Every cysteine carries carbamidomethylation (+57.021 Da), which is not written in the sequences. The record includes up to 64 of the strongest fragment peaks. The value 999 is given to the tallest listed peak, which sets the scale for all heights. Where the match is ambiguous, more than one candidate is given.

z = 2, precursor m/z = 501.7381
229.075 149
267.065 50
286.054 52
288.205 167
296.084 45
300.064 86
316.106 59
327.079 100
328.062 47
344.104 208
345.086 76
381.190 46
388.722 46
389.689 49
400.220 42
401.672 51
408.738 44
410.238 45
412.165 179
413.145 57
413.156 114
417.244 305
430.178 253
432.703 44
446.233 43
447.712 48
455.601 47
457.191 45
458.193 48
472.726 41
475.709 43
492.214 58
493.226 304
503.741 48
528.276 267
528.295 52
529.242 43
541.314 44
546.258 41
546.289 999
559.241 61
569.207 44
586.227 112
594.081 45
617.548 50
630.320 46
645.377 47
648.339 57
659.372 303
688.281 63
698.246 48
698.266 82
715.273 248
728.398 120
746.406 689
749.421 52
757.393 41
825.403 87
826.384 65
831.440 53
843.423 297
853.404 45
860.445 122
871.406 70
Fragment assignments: 288.205 y2, 316.106 a3, 327.079 b3-NH3, 344.104 b3, 400.220 y3-NH3, 417.244 y3, 457.191 b4, 493.226 precursor-NH3++, 528.276 y4-H2O, 546.289 y4, 569.207 b5-NH3, 586.227 b5, 659.372 y5, 698.246 b6-NH3, 715.273 b6, 728.398 y6, 825.403 y7-NH3
Best candidate: CNS[-18.0106]LEEIR (moderate)

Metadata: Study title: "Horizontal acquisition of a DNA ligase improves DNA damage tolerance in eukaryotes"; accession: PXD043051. Source organism: Adineta vaga. Sample details: material: whole animal soluble protein extract. Protease: trypsin. Run on timsTOF Pro.